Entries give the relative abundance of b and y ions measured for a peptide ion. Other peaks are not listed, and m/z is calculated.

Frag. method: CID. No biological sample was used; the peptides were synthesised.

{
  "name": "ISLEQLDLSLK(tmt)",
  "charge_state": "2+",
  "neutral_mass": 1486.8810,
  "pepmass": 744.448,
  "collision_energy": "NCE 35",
  "peak_mz": [314.207, 376.276, 443.250, 459.297, 489.360, 523.326, 571.309, 576.392, 587.848, 644.390, 684.393, 687.906, 689.476, 799.420, 804.503, 912.504, 917.587, 999.536, 1045.646, 1112.620, 1174.688, 1287.772],
  "relInt": [2, 88, 9, 3, 81, 3, 14, 100, 4, 17, 22, 5, 35, 31, 73, 34, 35, 29, 34, 21, 6, 1],
  "assignment": ["b3", "y1", "b4", "y6++", "y2", "y7++", "b5", "y3", "y8++", "y9++", "b6", "y10++", "y4", "b7", "y5", "b8", "y6", "b9", "y7", "b10", "y8", "y9"]
}

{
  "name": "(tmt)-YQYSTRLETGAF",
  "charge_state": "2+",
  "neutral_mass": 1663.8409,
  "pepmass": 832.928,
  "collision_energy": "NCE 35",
  "peak_mz": [393.234, 395.193, 491.254, 514.772, 521.292, 524.235, 571.314, 635.835, 636.815, 637.319, 684.355, 686.359, 714.870, 750.388, 771.387, 793.420, 872.435, 894.468, 981.500, 1028.536, 1141.620, 1144.563, 1270.663, 1272.622, 1499.769],
  "relInt": [23, 1, 2, 20, 24, 1, 5, 42, 24, 3, 21, 13, 52, 100, 17, 9, 8, 8, 20, 4, 4, 31, 7, 29, 1],
  "assignment": ["b1", "y4", "y9++", "b6++", "b2", "y5", "b7++", "b8++", "y11++", "y6", "b3", "b9++", "b10++", "b11++", "b4", "y7", "b5", "y8", "y9", "b6", "b7", "y10", "b8", "y11", "b11"]
}

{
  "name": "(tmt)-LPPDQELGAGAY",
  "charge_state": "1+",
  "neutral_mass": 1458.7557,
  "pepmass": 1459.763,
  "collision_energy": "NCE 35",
  "peak_mz": [438.198, 652.387, 680.325, 780.445, 808.384, 909.488, 1022.572, 1079.593, 1117.516, 1150.631, 1207.652, 1278.689],
  "relInt": [1, 19, 4, 3, 7, 6, 6, 5, 100, 11, 5, 14],
  "assignment": ["y5", "b4", "y7", "b5", "y8", "b6", "b7", "b8", "y11", "b9", "b10", "b11"]
}

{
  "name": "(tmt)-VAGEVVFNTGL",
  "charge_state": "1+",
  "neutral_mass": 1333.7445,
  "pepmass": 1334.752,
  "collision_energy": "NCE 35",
  "peak_mz": [400.276, 457.297, 586.340, 685.408, 784.477, 931.545, 935.483, 1006.520, 1045.588, 1146.636, 1203.657],
  "relInt": [4, 6, 52, 66, 100, 65, 1, 3, 69, 52, 29],
  "assignment": ["b2", "b3", "b4", "b5", "b6", "b7", "y9", "y10", "b8", "b9", "b10"]
}